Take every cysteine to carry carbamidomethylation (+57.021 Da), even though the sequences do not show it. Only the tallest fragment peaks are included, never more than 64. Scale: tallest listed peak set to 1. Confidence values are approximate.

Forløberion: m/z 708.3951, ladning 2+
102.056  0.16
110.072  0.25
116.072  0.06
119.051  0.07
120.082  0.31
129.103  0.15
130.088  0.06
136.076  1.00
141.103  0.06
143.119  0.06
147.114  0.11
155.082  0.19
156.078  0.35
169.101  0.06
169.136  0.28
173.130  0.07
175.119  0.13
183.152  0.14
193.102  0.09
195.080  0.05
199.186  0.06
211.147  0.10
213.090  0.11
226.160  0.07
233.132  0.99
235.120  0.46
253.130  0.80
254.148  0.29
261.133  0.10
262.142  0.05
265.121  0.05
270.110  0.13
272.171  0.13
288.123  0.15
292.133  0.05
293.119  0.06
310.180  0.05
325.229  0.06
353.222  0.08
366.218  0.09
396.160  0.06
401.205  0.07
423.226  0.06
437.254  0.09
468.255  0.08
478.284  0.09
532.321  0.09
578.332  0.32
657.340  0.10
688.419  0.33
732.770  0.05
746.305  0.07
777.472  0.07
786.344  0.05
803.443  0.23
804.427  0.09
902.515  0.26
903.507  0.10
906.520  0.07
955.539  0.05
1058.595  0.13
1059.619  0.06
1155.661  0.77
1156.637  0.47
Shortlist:
1. M[+15.9949]IPGVVDGVFLPR [high]
Mods: oxidation on M1
Calculated monoisotopic mass: 1414.7643 Da
Precursor error: +8.0 ppm
Backbone bonds with an ion: 8 of 12
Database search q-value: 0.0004
Protein match: Cocaine esterase (CES2, O00748)
Precursor neutral mass: 1414.776 Da
Peak assignments:
175.12 y1
272.17 y2
532.32 y4
688.42 y6
803.44 y7
902.52 y8
1058.60 y10
1155.66 y11
578.33 y11²⁺
233.13 a2
353.22 internal PGVV
120.08 immonium F

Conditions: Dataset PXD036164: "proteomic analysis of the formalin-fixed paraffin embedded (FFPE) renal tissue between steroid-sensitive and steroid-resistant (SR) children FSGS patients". Species sampled: Homo sapiens. Recorded for this sample: material: kidney biopsy, formalin-fixed paraffin-embedded; clinical group: focal segmental glomerulosclerosis (children). Digest: trypsin. Mass spectrometer: Q Exactive HF. Fragmentation method: HCD.